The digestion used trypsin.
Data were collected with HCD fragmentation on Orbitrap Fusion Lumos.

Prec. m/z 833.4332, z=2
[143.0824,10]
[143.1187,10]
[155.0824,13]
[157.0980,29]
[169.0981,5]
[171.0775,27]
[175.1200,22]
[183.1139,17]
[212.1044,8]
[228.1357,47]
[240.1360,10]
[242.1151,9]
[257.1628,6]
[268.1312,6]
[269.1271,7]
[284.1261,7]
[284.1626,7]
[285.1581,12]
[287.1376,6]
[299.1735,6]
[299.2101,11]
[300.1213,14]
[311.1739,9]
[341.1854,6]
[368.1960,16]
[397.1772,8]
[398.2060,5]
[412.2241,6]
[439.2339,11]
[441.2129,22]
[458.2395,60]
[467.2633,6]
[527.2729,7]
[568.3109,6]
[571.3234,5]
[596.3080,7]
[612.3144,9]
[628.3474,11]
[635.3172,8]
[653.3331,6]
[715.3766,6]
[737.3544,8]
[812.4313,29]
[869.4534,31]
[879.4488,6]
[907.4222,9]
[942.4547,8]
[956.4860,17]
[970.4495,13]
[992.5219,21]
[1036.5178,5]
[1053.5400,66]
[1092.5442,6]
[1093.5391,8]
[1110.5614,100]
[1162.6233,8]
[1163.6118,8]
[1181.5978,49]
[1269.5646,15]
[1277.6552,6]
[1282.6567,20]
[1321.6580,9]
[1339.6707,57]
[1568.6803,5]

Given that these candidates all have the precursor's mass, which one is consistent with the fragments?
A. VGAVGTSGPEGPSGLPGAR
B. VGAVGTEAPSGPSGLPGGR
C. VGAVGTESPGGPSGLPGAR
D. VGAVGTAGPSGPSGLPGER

The answer is D.

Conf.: high, 99%
Fragment ions: int GP = 155.0824; b2 = 157.0980; y1 = 175.1200; b3 = 228.1357; int GPS = 242.1151; int PGE = 284.1261; int GAVG = 285.1581; y2-NH3 = 287.1376; y4-NH3 = 441.2129; y4 = 458.2395; b6-H2O = 467.2633; y11++ = 527.2729; y5 = 571.3234; y6 = 628.3474; y7 = 715.3766; y8 = 812.4313; y9 = 869.4534; y10 = 956.4860; y11-NH3 = 1036.5178; y11 = 1053.5400; y12-H2O = 1092.5442; y12-NH3 = 1093.5391; y12 = 1110.5614; y13 = 1181.5978; y14 = 1282.6567; y15-H2O = 1321.6580; y15 = 1339.6707